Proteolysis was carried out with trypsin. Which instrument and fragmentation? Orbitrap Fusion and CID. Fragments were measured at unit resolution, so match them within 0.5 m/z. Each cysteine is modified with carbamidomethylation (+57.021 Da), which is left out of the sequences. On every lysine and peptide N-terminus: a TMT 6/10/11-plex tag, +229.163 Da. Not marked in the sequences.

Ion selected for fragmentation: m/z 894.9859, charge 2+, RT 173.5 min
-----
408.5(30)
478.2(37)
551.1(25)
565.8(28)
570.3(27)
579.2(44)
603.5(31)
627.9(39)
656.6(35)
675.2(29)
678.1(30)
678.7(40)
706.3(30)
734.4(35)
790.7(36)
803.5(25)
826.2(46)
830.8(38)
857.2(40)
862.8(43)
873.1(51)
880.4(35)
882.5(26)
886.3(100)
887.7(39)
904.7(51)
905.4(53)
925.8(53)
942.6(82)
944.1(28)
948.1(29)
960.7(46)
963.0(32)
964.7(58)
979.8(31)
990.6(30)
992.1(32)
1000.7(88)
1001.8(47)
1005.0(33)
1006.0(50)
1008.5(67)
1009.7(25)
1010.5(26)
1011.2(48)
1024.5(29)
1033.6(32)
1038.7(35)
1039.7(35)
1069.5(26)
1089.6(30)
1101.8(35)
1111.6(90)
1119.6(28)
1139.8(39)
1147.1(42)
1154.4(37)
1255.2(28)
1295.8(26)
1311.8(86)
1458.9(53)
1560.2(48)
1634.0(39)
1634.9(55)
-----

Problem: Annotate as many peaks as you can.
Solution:
1024.5	y9
1111.6	y10
1311.8	y12
656.6	y12(2+)
1458.9	y13
478.2	b2
678.7	b4
1038.7	b8
1139.8	b9
886.3	parent-18(2+)

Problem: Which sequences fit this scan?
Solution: TFTVSSSVTFQVTR, probability 99%

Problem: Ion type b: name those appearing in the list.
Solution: b2, b4, b8 and b9.

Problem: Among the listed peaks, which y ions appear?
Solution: y9, y10, y12 and y13.

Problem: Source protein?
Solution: Cell adhesion molecule 3 (CADM3, Q8N126), residues 187 to 200.

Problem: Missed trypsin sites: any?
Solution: None.